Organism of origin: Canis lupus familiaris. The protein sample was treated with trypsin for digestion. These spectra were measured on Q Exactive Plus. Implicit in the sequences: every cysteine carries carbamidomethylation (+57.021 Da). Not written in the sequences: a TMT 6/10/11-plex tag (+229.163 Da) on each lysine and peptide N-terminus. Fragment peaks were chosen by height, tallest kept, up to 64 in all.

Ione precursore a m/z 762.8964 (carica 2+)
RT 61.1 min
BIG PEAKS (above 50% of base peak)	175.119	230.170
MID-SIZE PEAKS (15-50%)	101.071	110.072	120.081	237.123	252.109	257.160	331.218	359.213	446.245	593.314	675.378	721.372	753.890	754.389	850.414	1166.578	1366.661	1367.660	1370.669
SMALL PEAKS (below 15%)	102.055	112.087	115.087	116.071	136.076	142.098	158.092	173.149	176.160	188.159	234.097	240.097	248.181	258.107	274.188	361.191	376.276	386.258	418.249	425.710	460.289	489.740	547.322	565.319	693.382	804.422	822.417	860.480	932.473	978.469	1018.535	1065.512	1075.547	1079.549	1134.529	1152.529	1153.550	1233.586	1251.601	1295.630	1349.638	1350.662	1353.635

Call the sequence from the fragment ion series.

Precursor: m/z 762.8964; charge: 2+; neutral mass: 1523.778 Da.

With water plus a proton (19.018) as the starting point, the y ladder from the C-terminus reads:
y1 175.119: +156.101 = R
y2 274.188: +99.069 = V
y4 460.289: +186.101 = a mass that would fit S + V
y5 547.322: +87.033 = S
y6 675.378: +128.056 = Q
y7 804.422: +129.044 = E
y8 932.473: +128.051 = Q
y9 1079.549: +147.076 = F
y10 1166.578: +87.029 = S
Last y ion to MH+: 358.21 = E with the terminal +229.16

The b-ion series, read from the N-terminus, with a start of 1.007 (one proton):
b1 359.213: +358.206 = E with the terminal +229.16
b2 446.245: +87.032 = S
b3 593.314: +147.069 = F
b4 721.372: +128.058 = Q
b5 850.414: +129.042 = E
b6 978.469: +128.055 = Q
b7 1065.512: +87.043 = S
b8 1152.529: +87.017 = S
b9 1251.601: +99.072 = V
b10 1350.662: +99.061 = V
Last b -> MH+ - H2O (whole peptide): 156.11 = R

This spectrum was matched to ESFQEQSSVVR, which has a computed mass of 1523.778 Da.

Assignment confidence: 99%
Fragment ions:
m/z 101.07: Q immonium
m/z 102.06: E immonium
m/z 112.09: R-NH3 immonium
m/z 120.08: F immonium
m/z 158.09: y1-NH3
m/z 175.12: y1
m/z 230.17: tag ion
m/z 240.10: internal-QE-H2O
m/z 257.16: y2-NH3
m/z 258.11: internal-QE
m/z 274.19: y2
m/z 331.22: a1
m/z 359.21: b1
m/z 418.25: a2
m/z 446.25: b2
m/z 460.29: y4
m/z 547.32: y5
m/z 565.32: a3
m/z 593.31: b3
m/z 675.38: y6
m/z 693.38: a4
m/z 721.37: b4
m/z 753.89: parent-H2O^2
m/z 754.39: parent-NH3^2
m/z 804.42: y7
m/z 822.42: a5
m/z 850.41: b5
m/z 932.47: y8
m/z 978.47: b6
m/z 1065.51: b7
m/z 1079.55: y9
m/z 1134.53: b8-H2O
m/z 1152.53: b8
m/z 1166.58: y10
m/z 1233.59: b9-H2O
m/z 1251.60: b9
m/z 1350.66: b10